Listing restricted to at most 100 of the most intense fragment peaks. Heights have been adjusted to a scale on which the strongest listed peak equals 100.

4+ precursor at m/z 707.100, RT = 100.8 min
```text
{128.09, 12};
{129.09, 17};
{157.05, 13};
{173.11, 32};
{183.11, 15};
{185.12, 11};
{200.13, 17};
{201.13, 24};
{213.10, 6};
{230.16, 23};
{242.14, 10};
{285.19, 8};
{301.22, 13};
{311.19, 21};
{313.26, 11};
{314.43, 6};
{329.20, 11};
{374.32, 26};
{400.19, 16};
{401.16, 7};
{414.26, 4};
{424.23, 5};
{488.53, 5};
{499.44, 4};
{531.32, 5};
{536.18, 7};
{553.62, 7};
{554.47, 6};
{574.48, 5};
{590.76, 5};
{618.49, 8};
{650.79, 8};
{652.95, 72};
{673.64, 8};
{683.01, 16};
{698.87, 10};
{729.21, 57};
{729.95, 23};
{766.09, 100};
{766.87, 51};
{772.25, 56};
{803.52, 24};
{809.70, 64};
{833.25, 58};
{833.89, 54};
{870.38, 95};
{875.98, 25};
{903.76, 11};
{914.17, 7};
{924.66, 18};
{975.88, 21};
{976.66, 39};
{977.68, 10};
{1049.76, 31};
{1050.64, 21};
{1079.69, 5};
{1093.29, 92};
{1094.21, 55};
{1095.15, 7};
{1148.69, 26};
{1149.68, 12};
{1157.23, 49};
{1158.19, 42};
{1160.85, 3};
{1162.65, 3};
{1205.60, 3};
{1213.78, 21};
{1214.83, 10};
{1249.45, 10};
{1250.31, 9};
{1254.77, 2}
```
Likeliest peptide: VTQAIQSFCLEKIEEMLDSAERER
Conf.: 99%
Runners-up: none
PTMs: none
Molecular formula: C119H197N33O42S2
Calculated monoisotopic mass: 2824.3735 Da
From protein: Double-strand break repair protein MRE11 (Mre11, Q61216)
Residues: 328-351
Residues the ladder does not order: V1-T2, L10-E11, K12-I13, E15-M16, L17-D18, S19-R24
Peak assignments:
y6^2 374.32
y8^2 488.53
y10^2 618.49
y11^2 683.01
y13^2 803.52
y13^3 536.18
y15^2 924.66
y16^2 975.88
y17^2 1049.76
y18^2 1093.29
y18^3 729.21
y19^2 1157.23
y20^2 1213.78
y20^3 809.70
y21^2 1249.45
y21^3 833.25
y22^3 875.98
b2 201.13
b3 329.20
b4 400.19
y1-H2O 157.05
b2-H2O 183.11
b3-H2O 311.19
a2 173.11
a3 301.22

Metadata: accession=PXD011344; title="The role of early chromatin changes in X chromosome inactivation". The sample analysed here came from Mus musculus. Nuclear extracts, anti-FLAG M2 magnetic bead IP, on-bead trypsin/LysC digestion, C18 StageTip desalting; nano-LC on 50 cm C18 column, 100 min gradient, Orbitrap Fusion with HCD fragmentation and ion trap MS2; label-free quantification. Sample conditions: strain: TX1072 female embryonic stem cell line or derived clone; material: embryonic stem cell nuclear extract; extract: anti-FLAG immunoprecipitation, on-bead digest. Peptides were produced with trypsin as the protease. Instrument: Orbitrap Fusion (fragmentation by HCD). The fragment scans are low resolution (about ±0.5 m/z).